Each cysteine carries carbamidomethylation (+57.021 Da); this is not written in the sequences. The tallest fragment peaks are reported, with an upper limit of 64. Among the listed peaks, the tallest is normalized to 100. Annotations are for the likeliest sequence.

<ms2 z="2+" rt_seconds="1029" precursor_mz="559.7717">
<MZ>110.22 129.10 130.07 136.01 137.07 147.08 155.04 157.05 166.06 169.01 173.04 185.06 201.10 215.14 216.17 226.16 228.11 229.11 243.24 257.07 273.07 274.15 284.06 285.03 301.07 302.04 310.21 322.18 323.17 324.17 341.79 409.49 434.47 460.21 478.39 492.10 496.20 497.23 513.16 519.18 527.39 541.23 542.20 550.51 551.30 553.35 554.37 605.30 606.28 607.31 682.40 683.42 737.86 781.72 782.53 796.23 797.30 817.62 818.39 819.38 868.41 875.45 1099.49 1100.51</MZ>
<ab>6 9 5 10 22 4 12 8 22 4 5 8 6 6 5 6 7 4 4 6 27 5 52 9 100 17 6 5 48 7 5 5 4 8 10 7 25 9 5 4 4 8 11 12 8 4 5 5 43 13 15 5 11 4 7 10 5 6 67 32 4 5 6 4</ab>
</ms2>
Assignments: 137.07: y1-H2O, 155.04: y1, 226.16: y2, 273.07: a2, 301.07: b2, 323.17: y3, 478.39: y9²⁺, 513.16: b4, 550.51: parent-H2O²⁺, 606.28: y6, 607.31: y6 M+1, 796.23: b7, 797.30: b7 M+1, 818.39: y8, 819.38: y8 M+1, 875.45: b8-H2O
Interpretation: YHPDPADPAK(+8) - very strong
Mods: a heavy SILAC label on K10 | Chemical formula: C44[13C]6H71N11[15N]2O16 | Theoretical neutral mass: 1117.5284 Da | Cleavages seen: 6 of 9 | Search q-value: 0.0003 | Source protein: Lysine--tRNA ligase, cytoplasmic (KRS1, P15180) | Protein positions: 376-385 | Organism: Saccharomyces cerevisiae | Precursor neutral mass: 1117.529 Da

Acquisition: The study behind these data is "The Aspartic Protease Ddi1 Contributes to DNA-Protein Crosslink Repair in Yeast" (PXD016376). organism=Saccharomyces cerevisiae. Experimental condition: material: chromatin fraction. Digested with trypsin. The fragmentation method was HCD, and the measurements were made on Orbitrap Fusion. Fragment tolerance: 0.5 m/z.